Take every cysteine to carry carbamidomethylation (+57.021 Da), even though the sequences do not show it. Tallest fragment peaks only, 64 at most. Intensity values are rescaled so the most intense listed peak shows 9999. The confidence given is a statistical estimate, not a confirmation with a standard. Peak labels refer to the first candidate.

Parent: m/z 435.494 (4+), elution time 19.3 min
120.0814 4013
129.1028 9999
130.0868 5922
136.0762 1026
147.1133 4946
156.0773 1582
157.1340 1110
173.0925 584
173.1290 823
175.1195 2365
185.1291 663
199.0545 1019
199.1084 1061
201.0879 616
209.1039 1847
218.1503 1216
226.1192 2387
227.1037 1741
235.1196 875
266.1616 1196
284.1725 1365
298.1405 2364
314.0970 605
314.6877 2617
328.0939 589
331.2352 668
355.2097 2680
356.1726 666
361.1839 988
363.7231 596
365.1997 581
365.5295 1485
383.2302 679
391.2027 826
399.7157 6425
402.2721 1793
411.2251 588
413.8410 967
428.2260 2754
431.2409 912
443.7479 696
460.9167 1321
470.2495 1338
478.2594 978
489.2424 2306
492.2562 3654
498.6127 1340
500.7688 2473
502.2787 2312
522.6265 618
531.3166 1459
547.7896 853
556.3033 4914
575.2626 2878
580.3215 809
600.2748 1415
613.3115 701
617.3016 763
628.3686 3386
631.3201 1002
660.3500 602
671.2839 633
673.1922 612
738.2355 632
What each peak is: 147.1133 = y(1)+ +K; 218.1503 = y(2)+ +A; 331.2352 = y(3)+ +L; 402.2721 = y(4)+ +A; 531.3166 = y(5)+ +E; 266.1616 = y(5)++; 628.3686 = y(6)+ +P; 314.6877 = y(6)++; 399.7157 = b(7)++; 492.2562 = b(9)++ +AN; 556.3033 = b(10)++ +K; 470.2495 = b(13)+++ +PEA; 129.1028 = y(1)-H2O+; 130.0868 = y(1)-NH3+; 391.2027 = b(7)-NH3++; 547.7896 = b(10)-NH3++; 660.3500 = b(12)-H2O++; 431.2409 = precursor-NH3++++; 580.3215 = precursor+++; 298.1405 = PEA internal; 411.2251 = PEAL internal
Peptide call: RAVAREDANKPEALAK 99%
Molecular formula: C73H127N25O24
Theoretical neutral mass: 1737.9486 Da
Share of listed intensity explained: 50%
Bond coverage: 8 of 15
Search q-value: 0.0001
Species: Sparus aurata
Order not shown by the fragments: R1-D7, A8-N9

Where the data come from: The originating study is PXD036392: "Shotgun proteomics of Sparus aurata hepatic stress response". The sample was sourced from Sparus aurata. Peptides were generated by digestion with trypsin. The measurements were made on Q Exactive.